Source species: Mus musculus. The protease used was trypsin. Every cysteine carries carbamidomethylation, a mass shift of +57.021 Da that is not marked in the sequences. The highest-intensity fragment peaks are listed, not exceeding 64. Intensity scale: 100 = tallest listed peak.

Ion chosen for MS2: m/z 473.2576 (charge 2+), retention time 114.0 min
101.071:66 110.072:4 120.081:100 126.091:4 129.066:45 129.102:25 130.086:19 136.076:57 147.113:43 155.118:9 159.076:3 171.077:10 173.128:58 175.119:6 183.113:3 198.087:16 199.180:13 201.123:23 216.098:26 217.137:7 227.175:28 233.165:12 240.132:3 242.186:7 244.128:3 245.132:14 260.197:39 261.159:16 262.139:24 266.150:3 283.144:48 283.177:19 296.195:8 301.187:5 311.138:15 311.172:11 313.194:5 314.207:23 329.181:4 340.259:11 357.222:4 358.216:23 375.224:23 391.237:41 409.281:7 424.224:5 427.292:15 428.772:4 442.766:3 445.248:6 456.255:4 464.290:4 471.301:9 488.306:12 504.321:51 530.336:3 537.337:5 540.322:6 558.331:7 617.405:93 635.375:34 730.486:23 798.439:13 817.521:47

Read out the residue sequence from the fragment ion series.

At charge 2+, a precursor m/z of 473.2576 gives a neutral mass of 944.501 Da.

The y ladder begins at 19.018 (water plus a proton) and is read from the C-terminus:
y1 147.113: +128.095 = K
y2 262.139: +115.026 = D
y3 375.224: +113.085 = L/I
y4 488.306: +113.082 = L/I
y5 635.375: +147.069 = F
y6 798.439: +163.064 = Y
Whole peptide (MH+) minus the last y ion: 147.07 = F

The peptide matched here is FYFLLDK; its mass is calculated as 944.501 Da. Note that the steps do not separate L from I.

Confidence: 0.99
Labelled peaks:
120.081 immonium F
129.102 y1-H2O
130.086 y1-NH3
136.076 immonium Y
147.113 y1
244.128 y2-H2O
262.139 y2
283.144 a2
311.138 b2
375.224 y3
424.224 int YFL
488.306 y4
635.375 y5
798.439 y6
Probably co-isolated: GASLLLMLK, 2+, precursor 473.29. Ions: b2 129.066, b3 216.098, y2 260.197, b4 329.181, y3 391.237, y4 504.321, y5 617.405, y6 730.486, y7 817.521